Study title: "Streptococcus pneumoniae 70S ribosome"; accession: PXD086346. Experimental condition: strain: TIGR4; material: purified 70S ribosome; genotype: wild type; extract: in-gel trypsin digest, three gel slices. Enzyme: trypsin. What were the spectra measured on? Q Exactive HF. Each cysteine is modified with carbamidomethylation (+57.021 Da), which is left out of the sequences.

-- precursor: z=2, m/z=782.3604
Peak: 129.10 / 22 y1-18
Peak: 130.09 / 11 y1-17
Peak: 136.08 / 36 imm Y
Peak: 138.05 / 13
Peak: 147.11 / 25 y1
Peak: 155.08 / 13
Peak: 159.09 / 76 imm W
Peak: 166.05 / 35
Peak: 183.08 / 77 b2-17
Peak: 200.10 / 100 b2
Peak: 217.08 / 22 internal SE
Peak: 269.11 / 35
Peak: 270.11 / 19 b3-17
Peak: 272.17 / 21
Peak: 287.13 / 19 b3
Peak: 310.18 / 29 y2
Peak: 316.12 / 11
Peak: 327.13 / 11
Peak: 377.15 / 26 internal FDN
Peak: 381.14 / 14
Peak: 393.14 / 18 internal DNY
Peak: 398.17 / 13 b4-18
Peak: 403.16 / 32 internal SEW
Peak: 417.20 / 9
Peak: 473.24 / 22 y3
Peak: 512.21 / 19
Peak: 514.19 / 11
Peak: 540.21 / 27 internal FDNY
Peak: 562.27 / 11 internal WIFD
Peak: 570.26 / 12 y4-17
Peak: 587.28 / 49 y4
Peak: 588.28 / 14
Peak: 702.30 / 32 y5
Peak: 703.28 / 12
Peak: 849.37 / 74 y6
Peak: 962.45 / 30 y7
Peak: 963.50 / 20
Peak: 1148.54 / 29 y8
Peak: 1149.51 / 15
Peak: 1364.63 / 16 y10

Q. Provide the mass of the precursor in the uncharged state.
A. Taking the proton mass 1.00728 off the m/z and then multiplying by 2 gives 1562.706 Da.

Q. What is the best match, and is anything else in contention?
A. AQSEWIFDNYYK
Match confidence: high, 99%

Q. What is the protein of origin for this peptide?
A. Lysozyme (lytC, A0A0H2XFA2), residues 77 to 88.

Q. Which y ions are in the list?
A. y1, y2, y3, y4, y5, y6, y7, y8 and y10.

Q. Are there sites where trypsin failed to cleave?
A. There are none.

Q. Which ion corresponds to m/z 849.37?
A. The peak at m/z 849.37 is the ion y6, which here means the last 6 residues (FDNYYK), charge 1+.